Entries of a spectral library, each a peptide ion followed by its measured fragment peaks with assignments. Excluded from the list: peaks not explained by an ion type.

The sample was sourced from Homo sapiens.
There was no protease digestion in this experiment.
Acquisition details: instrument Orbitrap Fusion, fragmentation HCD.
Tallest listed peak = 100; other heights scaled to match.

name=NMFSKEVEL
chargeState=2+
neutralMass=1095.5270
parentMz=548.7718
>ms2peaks
(84.045;9) = imm(E-H2O), (84.081;21) = imm(K-NH3), (86.097;100) = imm(L/I), (87.056;8) = a1, (102.056;11) = imm(E), (104.054;14) = imm(M), (120.082;37) = imm(F), (132.103;42) = y1
(201.125;8) = EV-CO internal, (216.136;11) = SK internal, (218.098;55) = a2, (229.121;6) = EV internal, (235.110;7) = FS internal, (243.136;28) = y2-H2O, (246.093;42) = b2, (261.147;10) = y2
(363.207;6) = FSK internal, (393.163;20) = b3, (483.229;23) = b8^2, (492.251;16) = FSKE internal, (617.354;7) = y5, (704.390;34) = y6, (737.338;10) = b6, (836.406;25) = b7
(851.460;97) = y7, (965.451;34) = b8
Confidence: near certain, 99%

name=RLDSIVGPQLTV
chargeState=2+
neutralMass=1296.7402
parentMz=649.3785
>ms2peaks
(101.071;10) = imm(Q), (118.086;6) = y1, (127.086;6) = GP-CO internal, (155.081;9) = GP internal, (187.144;6) = LT-CO internal, (197.128;6) = LT-H2O internal, (213.160;7) = IV internal, (215.139;8) = LT internal
(219.134;37) = y2, (226.119;20) = PQ internal, (283.140;20) = GPQ internal, (385.220;16) = b3, (396.225;7) = GPQL internal, (472.252;12) = b4, (483.772;9) = b9^2, (540.315;46) = b10^2
(557.338;21) = a5, (581.833;11) = b11-H2O^2, (585.336;44) = b5, (590.839;70) = b11^2, (614.351;31) = y6, (640.373;28) = p-H2O^2, (656.409;30) = a6, (684.404;100) = b6
(713.423;20) = y7, (741.426;77) = b7, (938.542;26) = a9, (966.537;70) = b9, (1051.625;19) = a10, (1079.621;50) = b10
Confidence: near certain, 99%

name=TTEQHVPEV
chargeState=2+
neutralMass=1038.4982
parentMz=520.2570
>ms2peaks
(84.044;28) = imm(E-H2O), (101.071;13) = imm(Q), (102.055;10) = imm(E), (110.071;75) = imm(H), (118.086;45) = y1, (175.108;71) = a2, (185.092;25) = b2-H2O, (203.103;61) = b2
(229.118;27) = y2-H2O, (326.171;19) = y3-H2O, (344.182;100) = y3, (365.193;15) = QHV internal, (377.157;28) = EQH-H2O internal, (395.168;54) = EQH internal, (460.202;10) = b4, (461.717;55) = b8^2
(494.236;49) = EQHV internal, (496.215;11) = TEQH internal, (511.253;81) = p-H2O^2, (569.268;26) = a5, (579.253;12) = b5-H2O, (597.264;42) = b5, (668.337;13) = a6, (696.332;95) = b6
(708.368;12) = y6, (837.410;46) = y7, (922.428;40) = b8
Confidence: near certain, 99%

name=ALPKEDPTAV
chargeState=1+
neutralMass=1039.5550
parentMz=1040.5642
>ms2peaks
(157.133;5) = a2, (171.113;6) = y2-H2O, (252.134;5) = PTA-H2O internal, (270.145;4) = PTA internal, (296.124;4) = DPT-H2O internal, (314.135;5) = DPT internal, (337.187;10) = PKE-H2O internal, (355.161;3) = KED-H2O internal
(355.198;21) = PKE internal, (373.171;8) = KED internal, (387.224;16) = y4, (410.277;3) = b4, (470.224;92) = PKED internal, (502.252;4) = y5, (521.307;4) = b5-H2O, (539.319;13) = b5
(567.279;3) = PKEDP internal, (654.346;50) = b6, (668.324;7) = PKEDPT internal, (759.387;4) = y7, (838.431;14) = y8-H2O, (852.447;5) = b8, (856.441;100) = y8, (923.482;13) = b9
(1022.551;6) = p-H2O
Confidence: near certain, 99%